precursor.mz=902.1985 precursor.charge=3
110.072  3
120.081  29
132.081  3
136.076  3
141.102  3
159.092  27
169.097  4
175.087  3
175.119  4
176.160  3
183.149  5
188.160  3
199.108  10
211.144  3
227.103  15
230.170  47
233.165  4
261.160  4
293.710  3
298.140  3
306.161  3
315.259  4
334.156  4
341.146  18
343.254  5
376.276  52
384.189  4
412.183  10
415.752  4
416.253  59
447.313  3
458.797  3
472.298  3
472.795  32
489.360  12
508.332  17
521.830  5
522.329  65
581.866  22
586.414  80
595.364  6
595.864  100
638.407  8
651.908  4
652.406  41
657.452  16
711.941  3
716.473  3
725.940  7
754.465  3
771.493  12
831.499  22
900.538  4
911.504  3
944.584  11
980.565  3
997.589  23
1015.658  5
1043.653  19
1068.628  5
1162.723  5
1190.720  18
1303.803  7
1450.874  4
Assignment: (+229.16)-K(+229.16)EDLVFIFWAPENAPLK(+229.16)
Match confidence: near certain, 99%
Error: +4.7 ppm | From protein: Cofilin-1 (Cfl1, P18760) | Position in protein: 96-112
Fragment ions: imm(F) 120.081, AP-CO internal 141.102, imm(W) 159.092, AP internal 169.097, PL-CO internal 183.149, PE-CO internal 199.108, PL internal 211.144, PE internal 227.103, intact tag 230.170, FI-CO internal 233.165, FI internal 261.160, y3++ 293.710, APE internal 298.140, FW-CO internal 306.161, FW internal 334.156, PEN internal 341.146, y1+ 376.276, APEN internal 412.183, b3++ 416.253, b4++ 472.795, y2+ 489.360, b5++ 522.329, y3+ 586.414, b6++ 595.864, b7++ 652.406, y4+ 657.452, b2+ 716.473, b8++ 725.940, y5-NH3+ 754.465, y5+ 771.493, b3+ 831.499, y6+ 900.538, b4+ 944.584, y7-NH3+ 980.565, y7+ 997.589, a5+ 1015.658, b5+ 1043.653, y8+ 1068.628, a6+ 1162.723, b6+ 1190.720, b7+ 1303.803, b8+ 1450.874

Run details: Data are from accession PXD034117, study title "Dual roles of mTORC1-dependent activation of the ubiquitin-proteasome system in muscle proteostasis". Biological source: Mus musculus. The protease here was trypsin. The instrument in this experiment was Q Exactive HF.